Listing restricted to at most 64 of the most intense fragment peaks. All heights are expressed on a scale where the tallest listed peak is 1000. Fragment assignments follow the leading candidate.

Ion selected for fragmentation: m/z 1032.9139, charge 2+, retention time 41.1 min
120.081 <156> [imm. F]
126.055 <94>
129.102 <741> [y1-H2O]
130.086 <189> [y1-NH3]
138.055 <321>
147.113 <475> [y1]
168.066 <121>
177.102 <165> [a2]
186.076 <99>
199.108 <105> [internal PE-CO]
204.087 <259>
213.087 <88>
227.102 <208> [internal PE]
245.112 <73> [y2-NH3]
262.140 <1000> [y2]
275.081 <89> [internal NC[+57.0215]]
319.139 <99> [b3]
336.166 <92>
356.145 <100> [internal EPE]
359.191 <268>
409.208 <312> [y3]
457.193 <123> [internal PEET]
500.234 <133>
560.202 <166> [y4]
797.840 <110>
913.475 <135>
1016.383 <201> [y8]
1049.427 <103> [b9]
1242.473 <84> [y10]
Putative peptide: GFNC[+57.0215]ESKPEPEETC[+47.9847]FDK (uncertain, 40%); alternatively anything else (uncertain, 60%)
Neutral mass: 2063.813 Da

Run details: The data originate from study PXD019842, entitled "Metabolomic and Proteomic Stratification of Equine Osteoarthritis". Derived from Equus caballus. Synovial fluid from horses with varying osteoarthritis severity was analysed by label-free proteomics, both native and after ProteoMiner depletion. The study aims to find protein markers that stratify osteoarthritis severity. Synovial fluid treated with hyaluronidase and filtered; native or ProteoMiner-depleted; trypsin (plus Lys-C for depleted) digestion; nanoLC Q Exactive, 60, 90 or 120 min gradients. Sample details: material: synovial fluid; extract: ProteoMiner depleted. Proteolysis: trypsin. MS/MS acquired on Q Exactive.